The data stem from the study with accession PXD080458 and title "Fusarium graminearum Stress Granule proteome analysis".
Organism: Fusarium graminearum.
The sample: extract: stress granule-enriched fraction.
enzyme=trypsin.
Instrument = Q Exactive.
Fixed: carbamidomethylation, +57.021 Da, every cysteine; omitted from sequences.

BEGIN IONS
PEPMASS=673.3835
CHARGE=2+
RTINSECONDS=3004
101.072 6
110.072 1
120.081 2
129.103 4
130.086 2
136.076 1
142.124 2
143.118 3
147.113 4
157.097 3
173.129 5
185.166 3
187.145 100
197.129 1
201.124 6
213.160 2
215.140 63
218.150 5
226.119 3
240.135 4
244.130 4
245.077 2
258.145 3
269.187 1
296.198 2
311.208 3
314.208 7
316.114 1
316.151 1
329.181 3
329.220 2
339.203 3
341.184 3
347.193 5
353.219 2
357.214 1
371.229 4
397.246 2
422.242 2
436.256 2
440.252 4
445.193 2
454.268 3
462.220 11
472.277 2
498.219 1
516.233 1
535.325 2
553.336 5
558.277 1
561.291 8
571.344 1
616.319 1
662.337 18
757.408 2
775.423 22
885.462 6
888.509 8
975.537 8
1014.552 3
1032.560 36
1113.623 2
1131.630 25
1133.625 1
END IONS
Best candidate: TLVGSILTVDEAK (prob. 0.99)
PTMs: none | Calculated monoisotopic mass: 1344.7500 Da | Explained intensity: 87% | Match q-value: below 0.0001 | Protein match: quinol--cytochrome-c reductase (FUG_LOCUS145488, A0A4E9DXK9) | Position in protein: 163-175 | Taxon: Gibberella zeae | Observed mass: 1344.752 Da | Stretches of unproven order: T1-L2
Fragment annotation:
187.145,a2
215.140,b2
1032.560,y10
1131.630,y11
775.423,y7
662.337,y6
462.220,y4
561.291,y5
888.509,y8
975.537,y9
314.208,b3
201.124,y2-NH3
553.336,b6-H2O
218.150,y2
347.193,y3
440.252,b5-H2O
147.113,y1
129.103,y1-H2O
244.130,int(VGS)
371.229,b4
240.135,int(GSI-H2O)
1014.552,y10-H2O
157.097,int(VG)
185.166,int(LV-CO)
258.145,int(GSI)
329.181,y3-H2O
226.119,int(VGS-H2O)
296.198,b3-H2O
1113.623,y11-H2O
130.086,y1-NH3
757.408,y7-H2O
213.160,int(LV)
445.193,y4-NH3
245.077,int(DE)
353.219,b4-H2O
316.114,int(DEA)
357.214,int(LVGS)
197.129,b2-H2O
571.344,b6
316.151,int(TVD)